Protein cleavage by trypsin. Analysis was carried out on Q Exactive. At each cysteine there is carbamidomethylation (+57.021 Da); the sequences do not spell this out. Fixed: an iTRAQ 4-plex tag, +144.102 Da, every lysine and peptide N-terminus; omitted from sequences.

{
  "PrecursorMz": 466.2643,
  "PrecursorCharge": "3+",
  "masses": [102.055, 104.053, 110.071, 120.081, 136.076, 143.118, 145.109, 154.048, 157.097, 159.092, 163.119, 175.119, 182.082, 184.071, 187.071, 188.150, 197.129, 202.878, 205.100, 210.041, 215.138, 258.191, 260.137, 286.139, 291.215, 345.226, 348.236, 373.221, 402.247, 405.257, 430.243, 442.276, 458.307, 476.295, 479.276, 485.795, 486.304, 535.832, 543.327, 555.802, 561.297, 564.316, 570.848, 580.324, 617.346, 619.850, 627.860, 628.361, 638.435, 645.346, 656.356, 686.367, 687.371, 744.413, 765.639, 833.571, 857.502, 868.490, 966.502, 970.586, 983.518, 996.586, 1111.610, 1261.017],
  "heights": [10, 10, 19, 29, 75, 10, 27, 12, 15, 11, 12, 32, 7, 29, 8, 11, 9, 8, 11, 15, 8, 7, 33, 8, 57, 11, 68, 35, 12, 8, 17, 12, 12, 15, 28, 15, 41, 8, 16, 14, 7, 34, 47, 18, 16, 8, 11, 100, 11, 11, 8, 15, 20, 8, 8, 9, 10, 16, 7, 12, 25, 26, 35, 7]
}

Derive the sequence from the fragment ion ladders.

Neutral mass 1395.771 Da (precursor m/z 466.2643, 3+).

In the y series, reading runs from the C-terminus and begins at water plus a proton (19.018):
y1 291.215: +272.197 = K(+144.10)
y2 348.236: +57.021 = G
y3 479.276: +131.040 = M
y4 580.324: +101.048 = T
Subtracting the last y ion from MH+: 816.45 = a gap of unknown composition

Beginning at a proton (1.007), read the b ions from the N-terminus:
b1 260.137: +259.130 = D with the terminal +144.10
b2 373.221: +113.084 = L/I
b3 486.304: +113.083 = L/I
b4 617.346: +131.042 = M

Between the cleavages of b 617.346 and y 580.324, by the precursor mass: 200.12 = a gap (could be L/I + S, or T + V, in either order)

Combined: DLLM{200.12}TMGK. These steps give only the mass of each gap. L stands for leucine or isoleucine, which have the same mass.

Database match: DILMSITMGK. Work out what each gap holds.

Gap 200.12 -> SI (200.116)
The whole peptide comes to 1395.771 Da, against 1395.771 measured.

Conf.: 99%
Fragment assignments: y2 at 348.236 | y1 at 291.215 | b3 at 486.304 | b2 at 373.221 | b1 at 260.137 | y3 at 479.276 | intact tag at 145.109 | y4 at 580.324 | b4 at 617.346 | b5-H2O at 686.367 | a3 at 458.307 | a2 at 345.226 | imm M at 104.053